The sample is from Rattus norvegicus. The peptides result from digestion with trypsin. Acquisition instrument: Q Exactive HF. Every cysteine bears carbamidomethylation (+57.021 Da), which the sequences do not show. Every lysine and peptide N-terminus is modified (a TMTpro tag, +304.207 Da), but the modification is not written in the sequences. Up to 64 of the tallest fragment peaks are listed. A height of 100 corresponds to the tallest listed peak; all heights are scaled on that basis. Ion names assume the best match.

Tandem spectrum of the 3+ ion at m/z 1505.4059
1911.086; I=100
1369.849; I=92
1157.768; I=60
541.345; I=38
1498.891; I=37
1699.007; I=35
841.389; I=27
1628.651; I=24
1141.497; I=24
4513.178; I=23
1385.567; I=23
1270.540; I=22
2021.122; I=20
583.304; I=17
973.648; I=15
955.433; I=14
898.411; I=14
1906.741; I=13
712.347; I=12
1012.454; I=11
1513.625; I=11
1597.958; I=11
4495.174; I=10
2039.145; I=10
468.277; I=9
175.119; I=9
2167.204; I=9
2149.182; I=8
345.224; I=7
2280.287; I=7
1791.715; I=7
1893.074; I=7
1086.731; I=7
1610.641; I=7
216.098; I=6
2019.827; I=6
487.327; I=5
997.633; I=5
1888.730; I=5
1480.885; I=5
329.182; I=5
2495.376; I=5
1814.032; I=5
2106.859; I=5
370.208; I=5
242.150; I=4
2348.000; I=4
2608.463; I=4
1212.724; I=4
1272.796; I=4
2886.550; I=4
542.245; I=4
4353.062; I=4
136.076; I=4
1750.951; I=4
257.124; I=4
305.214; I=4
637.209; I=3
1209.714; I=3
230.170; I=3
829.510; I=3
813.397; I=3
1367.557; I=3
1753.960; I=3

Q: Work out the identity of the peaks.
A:
- 175.119: y1 +R
- 345.224: y3 +GI
- 541.345: y5 +PV
- 973.648: y6 +K
- 487.327: y6 2+
- 1086.731: y7 +I
- 1157.768: y8 +A
- 1272.796: y9 +D
- 1369.849: y10 +P
- 1498.891: y11 +E
- 1597.958: y12 +V
- 1699.007: y13 +T
- 1814.032: y14 +D
- 1911.086: y15 +P
- 2039.145: y16 +Q
- 2167.204: y17 +Q
- 2280.287: y18 +L
- 2495.376: y20 +SQ
- 2608.463: y21 +L
- 2886.550: y23 +YD
- 468.277: b1 +Y
- 583.304: b2 +D
- 712.347: b3 +E
- 841.389: b4 +E
- 898.411: b5 +G
- 955.433: b6 +G
- 1012.454: b7 +G
- 1141.497: b8 +E
- 1270.540: b9 +E
- 1385.567: b10 +D
- 1513.625: b11 +Q
- 1628.651: b12 +D
- 1791.715: b13 +Y
- 1906.741: b14 +D
- 2019.827: b15 +L
- 2106.859: b16 +S
- 2348.000: b18 +QL
- 1480.885: y11-H2O
- 1893.074: y15-H2O
- 2021.122: y16-H2O
- 2149.182: y17-H2O
- 1367.557: b10-H2O
- 1610.641: b12-H2O
- 1888.730: b14-H2O
- 813.397: a4
- 216.098: internal-SQ
- 242.150: internal-QL
- 257.124: internal-QQ
- 329.182: internal-LSQ
- 370.208: internal-QLQ
- 542.245: internal-PDTVE
- 829.510: internal-PDAIK
- 136.076: immonium Y
- 305.214: whole tag

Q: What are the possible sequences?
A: YDEEGGGEEDQDYDLSQLQQPDTVEPDAIKPVGIR, probability 0.99